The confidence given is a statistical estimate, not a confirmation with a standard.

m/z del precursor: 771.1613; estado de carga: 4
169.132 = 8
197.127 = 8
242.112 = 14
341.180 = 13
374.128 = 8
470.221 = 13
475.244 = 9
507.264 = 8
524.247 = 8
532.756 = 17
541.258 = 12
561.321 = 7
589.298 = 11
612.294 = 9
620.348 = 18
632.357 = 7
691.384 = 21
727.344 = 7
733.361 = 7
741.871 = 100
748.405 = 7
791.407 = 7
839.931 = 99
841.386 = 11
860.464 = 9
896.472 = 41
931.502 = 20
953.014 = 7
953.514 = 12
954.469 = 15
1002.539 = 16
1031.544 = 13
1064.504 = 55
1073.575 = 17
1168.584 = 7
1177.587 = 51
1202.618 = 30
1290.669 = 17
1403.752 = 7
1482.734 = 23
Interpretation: H(cam)IAQLAGNSDLILPVPAFNVINGGSHAGNK (very weak) or (cam)-HIAQLAGNSDLILPVPAFNVINGGSHAGNK (very weak)
Same sequence; the site is what is uncertain.
Measured neutral mass: 3080.616 Da
Annotation (best match): 727.344 = y(8); 841.386 = y(9) +N; 954.469 = y(10) +I; 1482.734 = y(15); 741.871 = y(15) 2+; 791.407 = y(16) 2+ +V; 839.931 = y(17) 2+ +P; 896.472 = y(18) 2+ +L; 953.014 = y(19) 2+ +I; 507.264 = b(4); 620.348 = b(5) +L; 691.384 = b(6) +A; 748.405 = b(7) +G; 475.244 = b(9) 2+ +NS; 1064.504 = b(10) +D; 532.756 = b(10) 2+; 1177.587 = b(11) +L; 589.298 = b(11) 2+; 1290.669 = b(12) +I; 1403.752 = b(13) +L; 733.361 = y(15)-NH3 2+; 524.247 = b(10)-NH3 2+; 169.132 = internal-PV-CO; 197.127 = internal-PV; 374.128 = internal-GNSD; 953.514 = y(19) 2+ isotope

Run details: Organism(s): Homo sapiens. The proteins underwent trypsin digestion. Setup: Orbitrap Fusion Lumos, HCD.